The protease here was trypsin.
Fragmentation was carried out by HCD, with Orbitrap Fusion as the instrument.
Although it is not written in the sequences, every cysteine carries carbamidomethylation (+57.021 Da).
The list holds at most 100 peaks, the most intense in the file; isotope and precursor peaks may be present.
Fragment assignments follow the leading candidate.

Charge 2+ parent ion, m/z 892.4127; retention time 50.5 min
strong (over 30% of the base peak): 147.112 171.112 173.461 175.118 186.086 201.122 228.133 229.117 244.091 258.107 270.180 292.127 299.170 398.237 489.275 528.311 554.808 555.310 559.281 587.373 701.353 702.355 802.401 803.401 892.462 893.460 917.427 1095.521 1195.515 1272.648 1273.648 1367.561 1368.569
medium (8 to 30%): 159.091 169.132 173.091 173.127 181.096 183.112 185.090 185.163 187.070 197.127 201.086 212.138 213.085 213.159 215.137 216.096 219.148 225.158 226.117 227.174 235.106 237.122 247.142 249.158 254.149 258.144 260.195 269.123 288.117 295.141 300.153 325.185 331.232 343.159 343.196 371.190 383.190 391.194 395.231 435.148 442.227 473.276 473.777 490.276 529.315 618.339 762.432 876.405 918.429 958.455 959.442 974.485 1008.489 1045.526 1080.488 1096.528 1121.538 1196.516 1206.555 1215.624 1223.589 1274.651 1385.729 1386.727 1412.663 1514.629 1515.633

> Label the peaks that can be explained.
175.118 is y1 +R, 489.275 is y5, 701.353 is y7 +PD, 802.401 is y8 +T, 917.427 is y9 +D, 1080.488 is y10 +Y, 1195.515 is y11 +D, 1367.561 is y13 +GD, 1514.629 is y14 +F, 171.112 is b2 +LG, 270.180 is b3 +V, 216.096 is int(GTG), 258.144 is int(TGV), 435.148 is int(FGDD), 490.276 is y5 iso1, 702.355 is y7 iso1, 803.401 is y8 iso1, 918.429 is y9 iso1, 1196.516 is y11 iso1, 1368.569 is y13 iso1, 1515.633 is y14 iso1

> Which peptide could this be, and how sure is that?
LGVFGDDYDTPDGTGVR
Reliability: high, 99%

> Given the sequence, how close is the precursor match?
Expected m/z 892.4103; deviation +2.7 ppm.

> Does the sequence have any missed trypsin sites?
Missed sites: 0.